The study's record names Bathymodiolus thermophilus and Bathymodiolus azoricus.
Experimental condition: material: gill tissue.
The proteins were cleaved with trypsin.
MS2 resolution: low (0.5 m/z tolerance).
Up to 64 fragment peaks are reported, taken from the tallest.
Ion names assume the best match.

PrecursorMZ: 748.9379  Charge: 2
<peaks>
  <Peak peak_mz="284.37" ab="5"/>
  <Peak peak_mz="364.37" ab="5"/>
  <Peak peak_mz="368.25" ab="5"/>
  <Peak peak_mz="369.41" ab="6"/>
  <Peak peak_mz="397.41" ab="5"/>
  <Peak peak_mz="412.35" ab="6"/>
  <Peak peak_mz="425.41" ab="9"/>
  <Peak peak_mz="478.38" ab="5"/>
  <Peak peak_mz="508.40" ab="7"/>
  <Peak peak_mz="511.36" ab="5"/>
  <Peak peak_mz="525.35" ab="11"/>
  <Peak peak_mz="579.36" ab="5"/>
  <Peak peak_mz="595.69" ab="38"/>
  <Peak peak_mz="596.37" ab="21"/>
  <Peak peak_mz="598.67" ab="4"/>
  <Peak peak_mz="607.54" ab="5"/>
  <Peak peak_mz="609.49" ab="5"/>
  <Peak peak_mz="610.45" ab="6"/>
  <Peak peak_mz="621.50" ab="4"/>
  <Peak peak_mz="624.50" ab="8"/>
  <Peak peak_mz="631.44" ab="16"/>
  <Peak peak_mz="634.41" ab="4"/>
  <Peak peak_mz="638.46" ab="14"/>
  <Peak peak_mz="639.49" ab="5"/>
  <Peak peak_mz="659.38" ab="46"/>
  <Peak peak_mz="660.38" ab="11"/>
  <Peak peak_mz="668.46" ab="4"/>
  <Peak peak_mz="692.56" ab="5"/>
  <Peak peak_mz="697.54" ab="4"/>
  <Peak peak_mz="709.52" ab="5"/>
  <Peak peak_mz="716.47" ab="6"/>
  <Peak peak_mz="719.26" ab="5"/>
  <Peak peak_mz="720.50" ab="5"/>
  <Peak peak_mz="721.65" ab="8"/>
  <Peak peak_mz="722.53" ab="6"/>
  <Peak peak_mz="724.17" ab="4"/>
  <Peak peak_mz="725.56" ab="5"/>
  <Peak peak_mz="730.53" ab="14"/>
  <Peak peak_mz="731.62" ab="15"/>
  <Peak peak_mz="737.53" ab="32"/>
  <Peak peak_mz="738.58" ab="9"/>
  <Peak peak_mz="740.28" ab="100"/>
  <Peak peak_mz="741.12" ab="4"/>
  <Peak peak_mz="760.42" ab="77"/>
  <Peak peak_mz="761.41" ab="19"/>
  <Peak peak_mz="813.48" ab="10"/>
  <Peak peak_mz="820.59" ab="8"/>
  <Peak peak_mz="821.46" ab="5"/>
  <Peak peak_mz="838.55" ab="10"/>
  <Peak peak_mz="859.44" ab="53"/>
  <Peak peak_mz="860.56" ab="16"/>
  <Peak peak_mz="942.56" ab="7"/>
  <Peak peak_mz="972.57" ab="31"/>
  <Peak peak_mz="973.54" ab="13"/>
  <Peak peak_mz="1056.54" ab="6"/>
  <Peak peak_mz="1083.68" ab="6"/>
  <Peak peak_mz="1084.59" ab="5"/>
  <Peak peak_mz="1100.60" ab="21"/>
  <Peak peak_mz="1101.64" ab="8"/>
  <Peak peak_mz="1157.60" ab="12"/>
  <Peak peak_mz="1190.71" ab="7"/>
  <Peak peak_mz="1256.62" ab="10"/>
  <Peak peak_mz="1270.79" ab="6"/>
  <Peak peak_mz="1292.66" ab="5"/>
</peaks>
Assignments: 659.38 -> y6, 760.42 -> y7, 859.44 -> y8, 972.57 -> y9, 1100.60 -> y10, 607.54 -> y11++, 1270.79 -> y12, 692.56 -> y13++, 284.37 -> b3, 397.41 -> b4, 525.35 -> b5, 638.46 -> b6, 737.53 -> b7, 838.55 -> b8, 1083.68 -> y10-NH3, 508.40 -> b5-NH3, 621.50 -> b6-NH3, 720.50 -> b7-NH3, 820.59 -> b8-H2O, 610.45 -> a6, 709.52 -> a7, 740.28 -> p-H2O++, 639.49 -> b6 M+1, 660.38 -> y6 M+1, 738.58 -> b7 M+1, 761.41 -> y7 M+1, 860.56 -> y8 M+1, 973.54 -> y9 M+1, 1084.59 -> y10-NH3 M+1, 1101.64 -> y10 M+1
Matches:
1. LLGLQLVTPQTDAK | 0.99
PTMs: none | Chemical formula: C67H117N17O21 | Monoisotopic mass: 1495.8610 Da | Measured neutral mass: 1495.861 Da | Residues the ladder does not order: P9-K14